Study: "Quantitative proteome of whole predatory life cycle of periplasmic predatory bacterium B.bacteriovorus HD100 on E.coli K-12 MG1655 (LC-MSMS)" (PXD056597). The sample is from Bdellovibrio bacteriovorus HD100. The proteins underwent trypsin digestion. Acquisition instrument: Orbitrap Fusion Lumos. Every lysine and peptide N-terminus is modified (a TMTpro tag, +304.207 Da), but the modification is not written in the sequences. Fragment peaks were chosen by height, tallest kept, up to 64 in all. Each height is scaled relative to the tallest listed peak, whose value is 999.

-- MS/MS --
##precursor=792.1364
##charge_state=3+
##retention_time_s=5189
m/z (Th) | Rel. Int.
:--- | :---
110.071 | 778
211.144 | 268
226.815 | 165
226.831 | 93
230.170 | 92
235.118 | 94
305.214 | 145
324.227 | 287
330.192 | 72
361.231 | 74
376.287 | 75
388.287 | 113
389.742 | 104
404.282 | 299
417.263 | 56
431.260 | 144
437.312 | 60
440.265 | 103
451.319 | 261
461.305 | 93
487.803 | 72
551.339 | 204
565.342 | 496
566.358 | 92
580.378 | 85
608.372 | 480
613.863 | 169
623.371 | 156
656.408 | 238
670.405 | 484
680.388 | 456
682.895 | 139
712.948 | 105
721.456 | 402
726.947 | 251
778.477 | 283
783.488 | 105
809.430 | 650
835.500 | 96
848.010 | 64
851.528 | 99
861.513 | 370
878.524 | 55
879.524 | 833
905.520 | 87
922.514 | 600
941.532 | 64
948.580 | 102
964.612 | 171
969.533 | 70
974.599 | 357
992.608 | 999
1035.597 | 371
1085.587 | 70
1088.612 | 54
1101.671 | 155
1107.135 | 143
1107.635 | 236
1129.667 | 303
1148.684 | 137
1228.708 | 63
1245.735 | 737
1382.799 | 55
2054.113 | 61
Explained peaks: 451.319 is y1 +K; 680.388 is y3 +DN; 809.430 is y4 +E; 922.514 is y5 +L; 1035.597 is y6 +L; 1148.684 is y7 +L; 1245.735 is y8 +P; 623.371 is y8^2; 1382.799 is y9 +H; 404.282 is b1 +V; 461.305 is b2 +G; 608.372 is b3 +F; 721.456 is b4 +I; 778.477 is b5 +G; 879.524 is b6 +T; 992.608 is b7 +L; 1129.667 is b8 +H; 565.342 is b8^2; 613.863 is b9^2 +P; 670.405 is b10^2 +L; 726.947 is b11^2 +L; 783.488 is b12^2 +L; 848.010 is b13^2 +E; 905.520 is b14^2 +D; 1228.708 is y8-NH3; 682.895 is y9-H2O^2; 861.513 is b6-H2O; 974.599 is b7-H2O; 376.287 is a1; 580.378 is a3; 851.528 is a6; 964.612 is a7; 1101.671 is a8; 211.144 is PL internal; 235.118 is HP internal; 324.227 is PLL internal; 437.312 is PLLL internal; 110.071 is immonium H; 305.214 is tag ion
Top candidate: VGFIGTLHPLLLEDNK (near certain)
PTMs: only the fixed ones
Calculated monoisotopic mass: 2373.3917 Da
Error: -1.8 ppm
Organism: Bdellovibrio bacteriovorus
Precursor neutral mass: 2373.387 Da